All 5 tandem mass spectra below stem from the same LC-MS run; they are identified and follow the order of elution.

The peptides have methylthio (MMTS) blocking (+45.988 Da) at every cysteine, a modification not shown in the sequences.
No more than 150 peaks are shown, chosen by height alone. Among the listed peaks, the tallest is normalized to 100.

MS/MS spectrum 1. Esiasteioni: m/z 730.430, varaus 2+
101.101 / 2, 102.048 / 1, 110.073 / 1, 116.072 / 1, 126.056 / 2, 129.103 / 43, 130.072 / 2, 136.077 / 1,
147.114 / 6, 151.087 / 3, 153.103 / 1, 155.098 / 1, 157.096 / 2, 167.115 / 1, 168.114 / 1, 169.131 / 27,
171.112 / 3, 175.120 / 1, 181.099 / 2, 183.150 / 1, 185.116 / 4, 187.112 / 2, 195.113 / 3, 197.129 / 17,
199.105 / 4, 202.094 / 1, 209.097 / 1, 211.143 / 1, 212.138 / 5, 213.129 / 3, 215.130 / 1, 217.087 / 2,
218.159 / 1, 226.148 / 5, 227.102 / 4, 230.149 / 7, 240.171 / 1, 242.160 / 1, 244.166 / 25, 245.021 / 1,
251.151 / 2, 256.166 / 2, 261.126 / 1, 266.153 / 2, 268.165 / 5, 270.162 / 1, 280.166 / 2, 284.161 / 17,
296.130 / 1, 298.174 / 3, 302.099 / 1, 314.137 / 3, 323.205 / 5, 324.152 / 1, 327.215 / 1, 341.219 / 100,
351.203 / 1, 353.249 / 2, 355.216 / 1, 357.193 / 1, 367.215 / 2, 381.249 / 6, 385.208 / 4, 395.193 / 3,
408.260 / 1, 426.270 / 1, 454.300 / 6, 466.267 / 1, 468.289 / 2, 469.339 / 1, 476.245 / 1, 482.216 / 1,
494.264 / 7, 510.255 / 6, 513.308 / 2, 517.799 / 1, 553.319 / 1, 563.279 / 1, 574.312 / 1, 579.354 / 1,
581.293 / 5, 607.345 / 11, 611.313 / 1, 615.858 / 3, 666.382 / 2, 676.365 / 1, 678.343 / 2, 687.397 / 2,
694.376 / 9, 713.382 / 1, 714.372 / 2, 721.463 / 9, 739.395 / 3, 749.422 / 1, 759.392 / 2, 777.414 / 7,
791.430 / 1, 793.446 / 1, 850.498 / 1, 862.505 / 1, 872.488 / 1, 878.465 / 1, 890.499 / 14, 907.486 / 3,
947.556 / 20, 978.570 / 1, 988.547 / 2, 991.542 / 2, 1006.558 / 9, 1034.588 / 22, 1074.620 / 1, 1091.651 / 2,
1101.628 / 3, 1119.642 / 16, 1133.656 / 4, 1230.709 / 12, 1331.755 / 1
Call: KTPVSPEPAVIPPK [almost certain, 99%]
Molecular formula: C68H114N16O19
Calculated mass: 1458.8446 Da
Cleavages seen: 12 of 13
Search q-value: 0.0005
What each peak is: 129.103 y(1)-H2O, 147.114 y(1), 171.112 int AV, 183.150 int IP-CO, 195.113 int PP, 197.129 int PV, 211.143 int IP, 212.138 b(2)-H2O, 227.102 int PE, 230.149 b(2), 244.166 y(2), 268.165 int PAV, 280.166 int TPV-H2O, 284.161 int PVS, 298.174 int TPV, 314.137 int SPE, 341.219 y(3), 381.249 int PAVI, 385.208 int TPVS, 395.193 int PEPA, 408.260 b(4)-H2O, 426.270 b(4), 454.300 y(4), 494.264 int PEPAV, 510.255 int PVSPE, 513.308 b(5), 517.799 y(10)++, 607.345 y(12)-NH3++, 615.858 y(12)++, 666.382 y(13)++, 721.463 y(7), 739.395 b(7), 850.498 y(8), 907.486 b(9), 947.556 y(9), 988.547 b(10)-H2O, 1006.558 b(10), 1034.588 y(10), 1091.651 a(11), 1101.628 b(11)-H2O, 1119.642 b(11), 1133.656 y(11), 1230.709 y(12), 1331.755 y(13)

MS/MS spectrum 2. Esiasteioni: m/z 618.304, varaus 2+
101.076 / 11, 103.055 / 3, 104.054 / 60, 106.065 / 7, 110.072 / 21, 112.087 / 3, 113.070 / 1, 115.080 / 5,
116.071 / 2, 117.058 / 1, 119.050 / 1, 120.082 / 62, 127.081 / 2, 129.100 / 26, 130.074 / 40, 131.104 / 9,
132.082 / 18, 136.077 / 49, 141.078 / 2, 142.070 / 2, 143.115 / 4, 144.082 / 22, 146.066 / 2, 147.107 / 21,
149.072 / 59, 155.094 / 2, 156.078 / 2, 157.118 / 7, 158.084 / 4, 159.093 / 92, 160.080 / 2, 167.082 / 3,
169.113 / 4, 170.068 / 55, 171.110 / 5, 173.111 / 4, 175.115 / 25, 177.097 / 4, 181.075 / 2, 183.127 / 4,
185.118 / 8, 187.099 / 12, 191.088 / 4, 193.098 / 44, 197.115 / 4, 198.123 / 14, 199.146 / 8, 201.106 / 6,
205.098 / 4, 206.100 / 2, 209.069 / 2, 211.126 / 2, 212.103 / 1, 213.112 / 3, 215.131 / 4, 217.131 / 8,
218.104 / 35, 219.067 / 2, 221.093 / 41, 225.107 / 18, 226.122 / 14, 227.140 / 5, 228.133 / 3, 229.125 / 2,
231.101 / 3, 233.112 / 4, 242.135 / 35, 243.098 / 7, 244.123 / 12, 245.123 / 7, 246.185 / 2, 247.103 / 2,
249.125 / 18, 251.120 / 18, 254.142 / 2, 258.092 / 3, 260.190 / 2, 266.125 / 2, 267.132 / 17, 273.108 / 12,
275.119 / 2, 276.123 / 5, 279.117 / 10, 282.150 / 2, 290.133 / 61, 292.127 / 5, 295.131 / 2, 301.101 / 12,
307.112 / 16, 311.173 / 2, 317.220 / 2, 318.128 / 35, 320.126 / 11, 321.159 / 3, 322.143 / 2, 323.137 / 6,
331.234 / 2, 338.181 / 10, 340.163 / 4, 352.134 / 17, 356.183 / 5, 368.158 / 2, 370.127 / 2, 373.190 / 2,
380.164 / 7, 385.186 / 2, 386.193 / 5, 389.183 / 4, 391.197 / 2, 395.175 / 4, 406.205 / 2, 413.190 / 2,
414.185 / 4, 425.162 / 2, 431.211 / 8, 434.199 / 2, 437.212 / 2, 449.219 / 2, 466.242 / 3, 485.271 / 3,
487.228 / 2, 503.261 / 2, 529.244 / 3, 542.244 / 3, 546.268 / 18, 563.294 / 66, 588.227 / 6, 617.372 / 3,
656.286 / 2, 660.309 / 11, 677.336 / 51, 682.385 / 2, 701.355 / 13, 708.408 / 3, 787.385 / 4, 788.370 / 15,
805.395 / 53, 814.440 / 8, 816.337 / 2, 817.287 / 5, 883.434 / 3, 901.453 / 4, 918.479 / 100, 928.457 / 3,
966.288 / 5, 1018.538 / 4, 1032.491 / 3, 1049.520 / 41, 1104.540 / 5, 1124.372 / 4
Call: WMLQNPQYR [almost certain, 99%]
Molecular formula: C56H82N16O14S
Calculated mass: 1234.5917 Da
Cleavages seen: 7 of 8
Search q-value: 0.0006
What each peak is: 104.054 immonium M, 112.087 immonium R-NH3, 136.077 immonium Y, 159.093 immonium W, 212.103 int NP, 282.150 y(4)++, 290.133 a(2), 292.127 int QY, 318.128 b(2), 321.159 y(2)-NH3, 338.181 y(2), 340.163 int QNP, 373.190 int MLQ, 389.183 int PQY, 431.211 b(3), 449.219 y(3)-NH3, 466.242 y(3), 542.244 b(4)-NH3, 546.268 y(4)-NH3, 563.294 y(4), 656.286 b(5)-NH3, 660.309 y(5)-NH3, 677.336 y(5), 788.370 y(6)-NH3, 805.395 y(6), 901.453 y(7)-NH3, 918.479 y(7), 1032.491 y(8)-NH3, 1049.520 y(8)

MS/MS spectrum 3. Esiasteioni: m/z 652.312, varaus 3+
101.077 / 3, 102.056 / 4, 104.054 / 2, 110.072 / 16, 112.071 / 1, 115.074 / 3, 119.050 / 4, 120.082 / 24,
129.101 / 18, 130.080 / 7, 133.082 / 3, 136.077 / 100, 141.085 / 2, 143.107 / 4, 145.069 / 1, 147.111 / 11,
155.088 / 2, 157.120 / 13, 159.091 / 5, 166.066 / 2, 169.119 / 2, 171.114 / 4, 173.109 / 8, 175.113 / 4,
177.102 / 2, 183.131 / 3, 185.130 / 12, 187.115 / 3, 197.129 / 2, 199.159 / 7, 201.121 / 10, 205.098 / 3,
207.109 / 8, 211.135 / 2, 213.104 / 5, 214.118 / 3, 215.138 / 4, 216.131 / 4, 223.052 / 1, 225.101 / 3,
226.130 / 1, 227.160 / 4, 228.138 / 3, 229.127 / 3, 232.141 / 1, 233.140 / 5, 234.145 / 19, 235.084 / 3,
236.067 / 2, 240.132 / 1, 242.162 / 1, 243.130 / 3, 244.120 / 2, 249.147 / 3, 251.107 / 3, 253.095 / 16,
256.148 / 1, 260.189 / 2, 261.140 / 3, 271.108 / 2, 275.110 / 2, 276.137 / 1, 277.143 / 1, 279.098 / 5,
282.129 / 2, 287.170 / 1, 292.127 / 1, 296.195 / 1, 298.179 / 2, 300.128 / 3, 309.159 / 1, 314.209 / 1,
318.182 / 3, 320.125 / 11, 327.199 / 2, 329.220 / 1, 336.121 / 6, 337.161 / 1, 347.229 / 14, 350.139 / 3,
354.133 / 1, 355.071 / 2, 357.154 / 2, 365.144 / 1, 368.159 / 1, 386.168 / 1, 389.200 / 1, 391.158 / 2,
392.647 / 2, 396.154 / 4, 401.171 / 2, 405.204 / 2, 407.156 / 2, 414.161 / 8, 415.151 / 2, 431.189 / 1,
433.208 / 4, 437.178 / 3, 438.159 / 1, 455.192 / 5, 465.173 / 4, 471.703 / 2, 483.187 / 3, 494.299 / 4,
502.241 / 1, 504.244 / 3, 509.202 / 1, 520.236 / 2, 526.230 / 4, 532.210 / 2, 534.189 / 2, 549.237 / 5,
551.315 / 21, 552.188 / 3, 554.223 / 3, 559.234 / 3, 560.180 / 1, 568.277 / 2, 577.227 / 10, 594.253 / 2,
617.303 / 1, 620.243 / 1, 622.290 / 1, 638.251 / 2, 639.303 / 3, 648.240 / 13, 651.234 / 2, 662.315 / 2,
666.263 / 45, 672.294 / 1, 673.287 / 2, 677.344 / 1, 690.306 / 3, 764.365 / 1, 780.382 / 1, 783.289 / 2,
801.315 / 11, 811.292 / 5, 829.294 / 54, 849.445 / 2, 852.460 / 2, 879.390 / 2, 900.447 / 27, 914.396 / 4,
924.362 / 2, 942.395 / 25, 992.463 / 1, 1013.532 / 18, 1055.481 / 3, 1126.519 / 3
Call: DHPDSNYLLAYDGFLSK [almost certain, 99%]
Molecular formula: C89H127N21O29
Calculated mass: 1953.9109 Da
Cleavages seen: 10 of 16
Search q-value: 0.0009
What each peak is: 110.072 immonium H, 120.082 immonium F, 129.101 y(1)-H2O, 136.077 immonium Y, 147.111 y(1), 177.102 int GF-CO, 185.130 int LA, 201.121 int LS, 205.098 int GF, 225.101 a(2), 234.145 y(2), 235.084 b(2)-H2O, 253.095 b(2), 279.098 int YD, 318.182 int GFL, 320.125 int DGF, 329.220 y(3)-H2O, 336.121 int YDG, 347.229 y(3), 365.144 int SNY, 407.156 int AYDG, 414.161 int PDSN, 433.208 int DGFL, 437.178 a(4), 465.173 b(4), 471.703 b(8)++, 483.187 int YDGF, 494.299 y(4), 534.189 b(5)-H2O, 551.315 y(5), 577.227 int PDSNY, 648.240 b(6)-H2O, 690.306 int PDSNYL, 900.447 y(8), 914.396 a(8), 942.395 b(8), 1013.532 y(9), 1055.481 b(9), 1126.519 b(10)

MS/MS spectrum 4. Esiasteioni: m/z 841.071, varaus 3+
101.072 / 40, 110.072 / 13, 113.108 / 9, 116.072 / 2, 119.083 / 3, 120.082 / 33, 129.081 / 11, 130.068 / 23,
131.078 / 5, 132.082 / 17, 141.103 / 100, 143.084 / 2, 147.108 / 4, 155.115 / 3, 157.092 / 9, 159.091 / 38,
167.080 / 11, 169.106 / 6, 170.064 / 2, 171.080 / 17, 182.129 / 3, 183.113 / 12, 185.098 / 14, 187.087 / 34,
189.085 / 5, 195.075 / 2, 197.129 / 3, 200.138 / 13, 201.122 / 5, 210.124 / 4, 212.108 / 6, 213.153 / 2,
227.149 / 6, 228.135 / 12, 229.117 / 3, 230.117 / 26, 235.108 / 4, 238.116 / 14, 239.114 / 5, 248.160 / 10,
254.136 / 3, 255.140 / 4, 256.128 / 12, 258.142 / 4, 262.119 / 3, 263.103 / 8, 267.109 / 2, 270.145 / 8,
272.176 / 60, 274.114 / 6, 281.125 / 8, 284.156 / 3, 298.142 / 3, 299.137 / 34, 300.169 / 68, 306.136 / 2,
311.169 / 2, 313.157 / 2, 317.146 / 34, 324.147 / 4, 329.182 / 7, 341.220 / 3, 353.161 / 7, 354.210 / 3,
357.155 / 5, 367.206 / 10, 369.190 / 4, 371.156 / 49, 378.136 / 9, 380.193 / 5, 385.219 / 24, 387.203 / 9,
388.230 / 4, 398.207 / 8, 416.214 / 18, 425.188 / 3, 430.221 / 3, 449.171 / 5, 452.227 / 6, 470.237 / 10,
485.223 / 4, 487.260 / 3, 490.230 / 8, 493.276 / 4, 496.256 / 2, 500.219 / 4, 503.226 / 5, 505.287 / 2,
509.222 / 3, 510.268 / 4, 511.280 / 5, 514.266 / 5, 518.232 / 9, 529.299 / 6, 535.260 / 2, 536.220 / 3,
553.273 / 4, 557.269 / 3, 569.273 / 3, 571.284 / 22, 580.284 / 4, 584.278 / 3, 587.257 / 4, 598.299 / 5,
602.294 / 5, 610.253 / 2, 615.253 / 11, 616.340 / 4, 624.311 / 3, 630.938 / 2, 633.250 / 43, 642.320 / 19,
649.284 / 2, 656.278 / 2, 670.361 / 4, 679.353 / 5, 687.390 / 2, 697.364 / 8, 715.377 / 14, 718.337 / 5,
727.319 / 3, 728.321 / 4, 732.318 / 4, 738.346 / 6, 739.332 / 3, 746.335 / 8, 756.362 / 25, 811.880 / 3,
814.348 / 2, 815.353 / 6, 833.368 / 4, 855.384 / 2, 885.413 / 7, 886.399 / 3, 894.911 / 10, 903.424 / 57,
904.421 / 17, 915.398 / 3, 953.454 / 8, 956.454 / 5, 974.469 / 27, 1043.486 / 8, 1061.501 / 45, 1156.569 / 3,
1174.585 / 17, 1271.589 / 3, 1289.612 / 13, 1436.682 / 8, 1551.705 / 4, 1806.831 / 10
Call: LWSTQVPSADFDLSAFNAGEHTK [almost certain, 99%]
Molecular formula: C113H165N29O37
Calculated mass: 2520.1921 Da
Cleavages seen: 19 of 22
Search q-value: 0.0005
What each peak is: 101.072 immonium Q, 110.072 immonium H, 116.072 y(2)-NH3++, 120.082 immonium F, 159.091 immonium W, 183.113 int LS-H2O, 189.085 int ST, 197.129 int VP, 200.138 int QV-CO, 201.122 int LS, 228.135 int QV, 229.117 int DL, 235.108 int DF-CO, 238.116 int PSA-H2O, 239.114 int HT, 248.160 y(2), 256.128 int PSA, 262.119 int FN, 263.103 int DF, 267.109 int EH, 272.176 a(2), 299.137 int STQ-H2O, 300.169 b(2), 311.169 int TQV-H2O, 317.146 int STQ, 329.182 int TQV, 367.206 y(3)-H2O, 369.190 b(3)-H2O, 371.156 int PSAD, 385.219 y(3), 387.203 b(3), 416.214 int STQV, 470.237 b(4)-H2O, 496.256 y(4)-H2O, 503.226 int WSTQ, 514.266 y(4), 553.273 y(5)-H2O, 571.284 y(5), 598.299 b(5)-H2O, 624.311 y(6)-H2O, 633.250 int PSADFD, 642.320 y(6), 697.364 b(6)-H2O, 715.377 b(6), 738.346 y(7)-H2O, 739.332 y(7)-NH3, 756.362 y(7), 811.880 y(15)++, 855.384 y(16)++, 885.413 y(8)-H2O, 886.399 y(8)-NH3, 894.911 y(17)-H2O++, 903.424 y(8), 904.421 y(8) 13C, 953.454 y(18)++, 956.454 y(9)-H2O, 974.469 y(9), 1043.486 y(10)-H2O, 1061.501 y(10), 1156.569 y(11)-H2O, 1174.585 y(11), 1289.612 y(12), 1436.682 y(13), 1551.705 y(14), 1806.831 y(17)

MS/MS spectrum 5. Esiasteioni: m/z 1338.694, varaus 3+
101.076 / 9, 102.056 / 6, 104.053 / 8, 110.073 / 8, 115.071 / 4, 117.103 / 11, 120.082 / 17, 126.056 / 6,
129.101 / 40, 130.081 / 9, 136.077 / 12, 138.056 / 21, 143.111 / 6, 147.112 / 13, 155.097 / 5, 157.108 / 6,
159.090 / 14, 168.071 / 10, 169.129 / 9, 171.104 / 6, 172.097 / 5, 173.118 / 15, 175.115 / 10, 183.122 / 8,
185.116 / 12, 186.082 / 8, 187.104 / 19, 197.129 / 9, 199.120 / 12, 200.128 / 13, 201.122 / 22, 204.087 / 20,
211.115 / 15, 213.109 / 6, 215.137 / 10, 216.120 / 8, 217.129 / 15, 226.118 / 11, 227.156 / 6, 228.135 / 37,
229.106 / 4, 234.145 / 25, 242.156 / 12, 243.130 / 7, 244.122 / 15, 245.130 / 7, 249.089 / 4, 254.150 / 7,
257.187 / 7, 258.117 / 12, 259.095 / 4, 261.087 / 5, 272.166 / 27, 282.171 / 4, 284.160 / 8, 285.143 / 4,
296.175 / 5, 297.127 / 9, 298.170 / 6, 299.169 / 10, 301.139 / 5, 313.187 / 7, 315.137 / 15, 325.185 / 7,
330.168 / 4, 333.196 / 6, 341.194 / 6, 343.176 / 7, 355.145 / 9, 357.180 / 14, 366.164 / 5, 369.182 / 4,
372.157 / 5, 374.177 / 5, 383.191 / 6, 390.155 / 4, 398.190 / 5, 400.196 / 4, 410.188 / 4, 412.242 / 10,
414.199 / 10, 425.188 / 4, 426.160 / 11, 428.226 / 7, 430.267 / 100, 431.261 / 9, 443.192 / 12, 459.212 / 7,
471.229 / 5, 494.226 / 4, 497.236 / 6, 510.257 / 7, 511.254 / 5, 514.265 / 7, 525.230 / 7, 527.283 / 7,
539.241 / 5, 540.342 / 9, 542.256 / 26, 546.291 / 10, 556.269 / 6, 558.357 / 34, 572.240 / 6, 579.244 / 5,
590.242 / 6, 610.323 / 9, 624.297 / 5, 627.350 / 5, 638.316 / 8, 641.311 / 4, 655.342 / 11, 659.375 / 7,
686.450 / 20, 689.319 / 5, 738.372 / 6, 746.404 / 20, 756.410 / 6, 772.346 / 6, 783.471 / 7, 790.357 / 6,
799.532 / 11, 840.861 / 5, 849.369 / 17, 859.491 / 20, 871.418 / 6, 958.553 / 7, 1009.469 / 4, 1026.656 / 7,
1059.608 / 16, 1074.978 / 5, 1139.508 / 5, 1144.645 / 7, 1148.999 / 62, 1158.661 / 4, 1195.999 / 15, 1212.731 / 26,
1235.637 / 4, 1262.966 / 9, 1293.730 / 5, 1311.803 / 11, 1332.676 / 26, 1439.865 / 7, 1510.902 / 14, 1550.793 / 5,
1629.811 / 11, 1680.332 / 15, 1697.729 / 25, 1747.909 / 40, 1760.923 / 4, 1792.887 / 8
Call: VQENALTGTTTKADDASEANMELLAQVGENLLKKPVSK [highly likely, 90%]
Molecular formula: C170H289N47O62S
Calculated mass: 4013.0627 Da
Cleavages seen: 20 of 37
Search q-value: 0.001
What each peak is: 102.056 immonium E, 104.053 immonium M, 129.101 y(1)-H2O, 147.112 y(1), 228.135 b(2), 234.145 y(2), 284.160 int PVS, 313.187 int LAQ, 357.180 b(3), 374.177 int MEL, 414.199 int QVGE, 430.267 y(4), 443.192 int QENA, 471.229 b(4), 514.265 a(5), 525.230 b(5)-NH3, 540.342 y(5)-H2O, 542.256 b(5), 558.357 y(5), 627.350 a(6), 638.316 b(6)-NH3, 655.342 b(6), 686.450 y(6), 738.372 b(7)-H2O, 799.532 y(7), 1009.469 b(20)++, 1026.656 y(9), 1074.978 b(21)++, 1139.508 b(22)++, 1212.731 y(11), 1311.803 y(12), 1332.676 parent-H2O+++, 1439.865 y(13), 1510.902 y(14), 1550.793 y(29)++, 1792.887 b(34)++

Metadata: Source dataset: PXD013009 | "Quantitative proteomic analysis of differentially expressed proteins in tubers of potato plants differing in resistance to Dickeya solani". The sample was prepared from Solanum tuberosum. Recorded for this sample: material: tuber tissue. Proteins were proteolysed with trypsin. Spectrometer: Q Exactive.